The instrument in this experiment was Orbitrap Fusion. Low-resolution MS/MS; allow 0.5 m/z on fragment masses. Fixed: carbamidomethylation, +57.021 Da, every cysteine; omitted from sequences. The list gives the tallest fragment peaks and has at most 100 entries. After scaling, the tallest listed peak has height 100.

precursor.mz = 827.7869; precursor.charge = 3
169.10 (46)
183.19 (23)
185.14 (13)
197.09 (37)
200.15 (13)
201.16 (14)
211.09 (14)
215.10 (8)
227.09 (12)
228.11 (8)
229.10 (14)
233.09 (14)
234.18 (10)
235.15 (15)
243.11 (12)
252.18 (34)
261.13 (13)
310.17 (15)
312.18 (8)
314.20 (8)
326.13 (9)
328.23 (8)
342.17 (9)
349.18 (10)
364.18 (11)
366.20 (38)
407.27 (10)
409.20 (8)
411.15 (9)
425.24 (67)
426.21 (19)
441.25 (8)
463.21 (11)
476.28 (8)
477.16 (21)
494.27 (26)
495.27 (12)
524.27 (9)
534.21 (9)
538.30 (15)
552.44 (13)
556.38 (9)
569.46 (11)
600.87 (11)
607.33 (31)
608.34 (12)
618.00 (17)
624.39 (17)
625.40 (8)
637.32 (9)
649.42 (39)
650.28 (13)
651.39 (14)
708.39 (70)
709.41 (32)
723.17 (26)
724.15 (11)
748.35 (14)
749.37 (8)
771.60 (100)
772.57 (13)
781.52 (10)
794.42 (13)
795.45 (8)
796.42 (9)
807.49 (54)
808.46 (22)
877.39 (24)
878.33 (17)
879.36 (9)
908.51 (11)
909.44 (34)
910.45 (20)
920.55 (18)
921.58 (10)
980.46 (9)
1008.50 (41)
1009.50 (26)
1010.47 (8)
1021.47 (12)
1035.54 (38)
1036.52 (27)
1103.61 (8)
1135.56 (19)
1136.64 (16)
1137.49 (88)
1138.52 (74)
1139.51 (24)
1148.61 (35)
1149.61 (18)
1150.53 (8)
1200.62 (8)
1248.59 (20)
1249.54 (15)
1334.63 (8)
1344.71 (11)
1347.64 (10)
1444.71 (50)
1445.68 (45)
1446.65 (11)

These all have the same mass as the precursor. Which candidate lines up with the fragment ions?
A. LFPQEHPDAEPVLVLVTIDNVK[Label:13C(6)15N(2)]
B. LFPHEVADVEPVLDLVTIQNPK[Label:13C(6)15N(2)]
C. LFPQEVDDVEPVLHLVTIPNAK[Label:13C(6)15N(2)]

Candidate B. b and y ions matched in the spectrum: 9 for A, 24 for B and 4 for C.

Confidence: 0.99
Assignments:
- 233.09: a2+
- 235.15: y2-NH3+
- 243.11: b2-H2O+
- 252.18: y2+
- 261.13: b2+
- 349.18: y3-NH3+
- 366.20: y3+
- 476.28: y4-H2O+
- 494.27: y4+
- 569.46: b10++
- 607.33: y5+
- 608.34: y5+ isotope
- 618.00: b11++
- 624.39: b5+ or y11++
- 708.39: y6+
- 709.41: y6+ isotope
- 781.52: b14++
- 794.42: b7+
- 795.45: b7+ isotope
- 807.49: y7+
- 808.46: y7+ isotope
- 909.44: b8+
- 910.45: b8+ isotope
- 920.55: y8+
- 921.58: y8+ isotope
- 980.46: a9+
- 1008.50: b9+
- 1009.50: b9+ isotope
- 1035.54: y9+
- 1036.52: y9+ isotope
- 1137.49: b10+
- 1138.52: b10+ isotope
- 1148.61: y10+
- 1149.61: y10+ isotope
- 1344.71: y12+